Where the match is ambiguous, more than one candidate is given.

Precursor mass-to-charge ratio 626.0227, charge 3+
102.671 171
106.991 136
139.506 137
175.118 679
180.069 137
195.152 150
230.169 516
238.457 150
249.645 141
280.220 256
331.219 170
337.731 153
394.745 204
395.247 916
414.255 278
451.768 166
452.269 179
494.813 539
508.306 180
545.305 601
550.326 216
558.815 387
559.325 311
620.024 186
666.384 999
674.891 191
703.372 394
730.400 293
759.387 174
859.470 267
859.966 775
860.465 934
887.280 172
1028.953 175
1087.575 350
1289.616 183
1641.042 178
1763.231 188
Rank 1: (tmt)-K(tmt)SDNLTVDQLER - 99%
Chemical formula: C74[13C]8H140N20[15N]2O27; Mass error: -0.2 ppm; Share of listed intensity explained: 47%; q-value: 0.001; Measured neutral mass: 1875.046 Da; Order taken from the database: L5-T6, V7-D8, L10-E11
Marked peaks:
102.671 171 unassigned
106.991 136 unassigned
139.506 137 unassigned
175.118 679 y1
180.069 137 unassigned
195.152 150 unassigned
230.169 516 cleaved tag
238.457 150 unassigned
249.645 141 unassigned
280.220 256 unassigned
331.219 170 unassigned
337.731 153 b2++
394.745 204 unassigned
395.247 916 b3++
414.255 278 unassigned
451.768 166 unassigned
452.269 179 b4++
494.813 539 unassigned
508.306 180 unassigned
545.305 601 y4
550.326 216 b6-H2O++
558.815 387 unassigned
559.325 311 b6++
620.024 186 precursor-H2O+++
666.384 999 b8++
674.891 191 unassigned
703.372 394 unassigned
730.400 293 b9++
759.387 174 y6
859.470 267 unassigned
859.966 775 unassigned
860.465 934 unassigned
887.280 172 unassigned
1028.953 175 unassigned
1087.575 350 y9
1289.616 183 y11
1641.042 178 unassigned
1763.231 188 unassigned

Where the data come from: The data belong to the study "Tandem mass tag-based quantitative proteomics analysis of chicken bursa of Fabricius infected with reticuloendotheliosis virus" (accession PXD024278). The sample is from Gallus gallus. The sample: strain: specific-pathogen-free chicken; material: bursa of Fabricius; fraction: 8. For digestion, trypsin was used. Fragmentation was carried out by HCD, with Q Exactive Plus as the instrument.